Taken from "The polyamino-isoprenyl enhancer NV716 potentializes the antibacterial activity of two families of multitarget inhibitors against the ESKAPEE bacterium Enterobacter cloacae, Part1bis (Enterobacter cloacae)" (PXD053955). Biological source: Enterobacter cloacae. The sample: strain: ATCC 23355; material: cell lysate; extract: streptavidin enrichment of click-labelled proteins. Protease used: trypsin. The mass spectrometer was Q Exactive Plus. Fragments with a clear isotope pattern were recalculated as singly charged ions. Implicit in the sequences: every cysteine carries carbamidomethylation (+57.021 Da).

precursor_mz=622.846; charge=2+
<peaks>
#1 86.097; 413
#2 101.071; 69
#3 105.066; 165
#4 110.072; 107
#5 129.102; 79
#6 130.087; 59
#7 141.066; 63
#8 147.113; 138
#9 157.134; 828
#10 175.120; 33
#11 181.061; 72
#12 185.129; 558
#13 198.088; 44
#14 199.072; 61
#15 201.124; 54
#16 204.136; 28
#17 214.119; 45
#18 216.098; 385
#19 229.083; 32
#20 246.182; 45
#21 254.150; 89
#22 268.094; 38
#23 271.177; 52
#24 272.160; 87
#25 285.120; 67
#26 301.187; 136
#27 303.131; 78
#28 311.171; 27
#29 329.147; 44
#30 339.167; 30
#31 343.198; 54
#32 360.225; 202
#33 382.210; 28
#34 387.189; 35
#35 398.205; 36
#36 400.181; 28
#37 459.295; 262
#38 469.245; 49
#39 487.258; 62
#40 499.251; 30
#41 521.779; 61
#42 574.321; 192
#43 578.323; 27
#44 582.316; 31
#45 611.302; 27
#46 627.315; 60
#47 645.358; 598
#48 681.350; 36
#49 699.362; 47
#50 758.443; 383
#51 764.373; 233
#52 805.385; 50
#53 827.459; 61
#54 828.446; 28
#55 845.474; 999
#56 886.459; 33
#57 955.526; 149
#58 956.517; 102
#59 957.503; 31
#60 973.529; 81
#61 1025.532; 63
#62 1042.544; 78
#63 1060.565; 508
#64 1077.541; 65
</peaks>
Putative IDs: {"ALSQSLADVNVK": 0.99}
Modified residues: none
Chemical formula: C53H93N15O19
Cleavages seen: 10 of 11
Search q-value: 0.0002
Protein: Bifunctional protein HldE (hldE, A0A7H8UCX4)
Location: 81-92
Taxon: Enterobacter cloacae
Neutral mass: 1243.677 Da
Fragment annotation:
  86.097 imm(L/I)
  101.071 imm(Q)
  129.102 y1-18
  130.087 y1-17
  147.113 y1
  157.134 a2
  185.129 b2
  198.088 internal-SQ-18
  201.124 internal-LS
  214.119 internal-VN
  216.098 internal-SQ
  246.182 y2
  254.150 b3-18
  272.160 b3
  285.120 internal-SQS-18
  303.131 internal-SQS
  329.147 internal-DVN
  343.198 y3-17
  360.225 y3
  382.210 b4-18
  387.189 internal-SLAD
  400.181 internal-ADVN
  459.295 y4
  469.245 b5-18
  521.779 y10-18^2
  574.321 y5
  578.323 y11-18^2
  645.358 y6
  758.443 y7
  827.459 y8-18
  828.446 y8-17
  845.474 y8
  955.526 y9-18
  973.529 y9
  1060.565 y10